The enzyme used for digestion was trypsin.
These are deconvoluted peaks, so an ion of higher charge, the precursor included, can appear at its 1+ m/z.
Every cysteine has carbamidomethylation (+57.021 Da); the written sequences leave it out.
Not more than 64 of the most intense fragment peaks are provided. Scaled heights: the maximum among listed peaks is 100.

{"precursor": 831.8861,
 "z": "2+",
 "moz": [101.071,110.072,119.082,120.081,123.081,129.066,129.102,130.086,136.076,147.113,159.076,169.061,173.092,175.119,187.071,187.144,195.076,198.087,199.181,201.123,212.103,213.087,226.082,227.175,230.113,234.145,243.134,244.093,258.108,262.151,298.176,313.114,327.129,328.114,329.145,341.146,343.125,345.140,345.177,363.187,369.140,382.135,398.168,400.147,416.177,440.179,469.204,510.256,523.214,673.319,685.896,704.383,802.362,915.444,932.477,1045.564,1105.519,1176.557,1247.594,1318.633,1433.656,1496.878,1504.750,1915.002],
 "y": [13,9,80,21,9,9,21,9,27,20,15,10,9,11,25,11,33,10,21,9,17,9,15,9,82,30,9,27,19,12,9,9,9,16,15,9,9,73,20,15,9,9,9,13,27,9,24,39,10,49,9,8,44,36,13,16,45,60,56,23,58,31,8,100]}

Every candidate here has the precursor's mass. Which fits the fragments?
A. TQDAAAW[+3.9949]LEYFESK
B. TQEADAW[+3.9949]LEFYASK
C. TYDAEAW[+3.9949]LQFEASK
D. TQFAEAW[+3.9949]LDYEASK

It's A: TQDAAAW[+3.9949]LEYFESK. Number of matched b and y ions: 15 for A, 4 for B, 2 for C and 4 for D.

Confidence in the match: high
What each peak is: y1 147.113, y2 234.145, y3 363.187, y4 510.256, y5 673.319, y6 802.362, y7 915.444, y8 1105.519, y9 1176.557, y10 1247.594, y11 1318.633, y12 1433.656, b2 230.113, b3 345.140, b4 416.177, y1-H2O 129.102, y1-NH3 130.086, y3-H2O 345.177, b2-H2O 212.103, b2-NH3 213.087, b3-H2O 327.129, b3-NH3 328.114, b4-H2O 398.168, b5-H2O 469.204, int(DA-CO) 159.076, int(DA) 187.071, int(LE) 243.134, int(QD) 244.093, int(DAA) 258.108, int(DAAA) 329.145, int(EYF) 440.179, imm Q 101.071, imm F 120.081, imm Y 136.076